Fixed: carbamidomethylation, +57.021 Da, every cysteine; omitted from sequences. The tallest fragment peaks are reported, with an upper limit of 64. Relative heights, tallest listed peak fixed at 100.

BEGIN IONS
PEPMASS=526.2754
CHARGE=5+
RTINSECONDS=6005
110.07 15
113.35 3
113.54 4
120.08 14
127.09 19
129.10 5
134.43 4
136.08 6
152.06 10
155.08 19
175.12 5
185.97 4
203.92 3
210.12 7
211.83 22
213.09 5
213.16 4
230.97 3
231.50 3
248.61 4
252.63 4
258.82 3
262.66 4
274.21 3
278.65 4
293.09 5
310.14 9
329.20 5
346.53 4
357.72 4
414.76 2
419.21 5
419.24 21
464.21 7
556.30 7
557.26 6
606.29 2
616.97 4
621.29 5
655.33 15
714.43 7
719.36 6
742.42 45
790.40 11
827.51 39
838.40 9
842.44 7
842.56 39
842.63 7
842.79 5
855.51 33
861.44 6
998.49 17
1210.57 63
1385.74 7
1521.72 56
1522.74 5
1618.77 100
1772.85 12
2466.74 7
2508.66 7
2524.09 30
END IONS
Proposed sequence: LSSRQLGLPGPPDVPDHAAYHPFR
Reliability: 0.99
Formula: C119H179N35O33 | Error: +0.1 ppm | Intensity explained: 71% | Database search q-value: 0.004 | Protein match: Inter-alpha-trypsin inhibitor heavy chain H4 (ITIH4, Q14624) | Taxon: Homo sapiens | Stretches of unproven order: L1-G7, P12-D13, P22-F23
Fragment matches: 110.07 -> immonium H, 120.08 -> immonium F, 127.09 -> internal PG-CO, 136.08 -> immonium Y, 155.08 -> internal PG, 175.12 -> y(1), 210.12 -> y(3)++, 213.09 -> internal PD, 278.65 -> y(4)++, 310.14 -> internal PPD, 419.24 -> y(3), 464.21 -> internal PGPPD, 556.30 -> y(4), 557.26 -> y(9)++, 621.29 -> internal PPDVPD, 655.33 -> y(11)++, 714.43 -> a(7), 719.36 -> y(5), 742.42 -> b(7), 790.40 -> y(6), 827.51 -> a(8), 838.40 -> y(15)++, 855.51 -> b(8), 861.44 -> y(7), 998.49 -> y(8), 1210.57 -> y(10), 1521.72 -> y(13), 1618.77 -> y(14), 1772.85 -> y(16)

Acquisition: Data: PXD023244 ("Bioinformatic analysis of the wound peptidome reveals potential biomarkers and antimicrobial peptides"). Source species: Homo sapiens. Conditions of this sample: material: wound fluid; method: Q Exactive HF-X, label free, data-dependent acquisition. The proteins underwent trypsin digestion.